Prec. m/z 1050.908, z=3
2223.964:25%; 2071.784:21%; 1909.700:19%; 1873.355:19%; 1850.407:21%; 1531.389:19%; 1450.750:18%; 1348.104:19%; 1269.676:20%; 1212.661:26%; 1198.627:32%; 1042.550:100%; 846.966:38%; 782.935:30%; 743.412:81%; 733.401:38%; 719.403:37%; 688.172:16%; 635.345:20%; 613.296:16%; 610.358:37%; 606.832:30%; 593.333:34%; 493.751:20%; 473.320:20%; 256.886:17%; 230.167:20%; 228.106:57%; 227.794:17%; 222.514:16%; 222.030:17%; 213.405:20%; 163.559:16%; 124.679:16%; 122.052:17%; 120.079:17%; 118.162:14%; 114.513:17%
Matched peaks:
y6	610.358
y10	1042.550
y12 +GV	1198.627
b4	743.412
b6(2+) +NE	493.751
b8 +IL	1212.661
b8(2+)	606.832
b9 +G	1269.676
b9(2+)	635.345
b11(2+) +PV	733.401
b12(2+) +V	782.935
b13(2+) +Q	846.966
y6-NH3	593.333
imm. F	120.079
tag ion	230.167
Candidate sequences: {"[+229.1629]-RELN[+0.9840]NEILGPVVQFLGVPYATPPLGAR": "probable"}
Modified residues: a TMT 6/10/11-plex tag on the N-terminus and deamidation on N4 | Molecular formula: C142[13C]4H233N36[15N]O40 | Share of listed intensity explained: 53% | Bond coverage: 10 of 26 | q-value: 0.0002 | Protein's organism: Mus musculus | Neutral mass: 3149.702 Da | Order taken from the database: R1-N4, N5-E6, P10-V11, F14-L15, G16-V17, P18-T21, P22-R27

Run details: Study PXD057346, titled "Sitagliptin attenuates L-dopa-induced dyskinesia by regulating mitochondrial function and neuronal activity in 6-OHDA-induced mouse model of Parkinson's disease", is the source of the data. Organism: Mus musculus. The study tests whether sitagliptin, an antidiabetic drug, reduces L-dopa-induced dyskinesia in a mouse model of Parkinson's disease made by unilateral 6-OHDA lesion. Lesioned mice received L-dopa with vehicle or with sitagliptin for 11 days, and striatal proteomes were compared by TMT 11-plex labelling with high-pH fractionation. The sample: run type: fraction series; material: striatum; mixed conditions: vehicle + L-dopa and sitagliptin + L-dopa; fraction: fraction 01. Proteins were cut into peptides with trypsin. Setup: Orbitrap Exploris 240, HCD.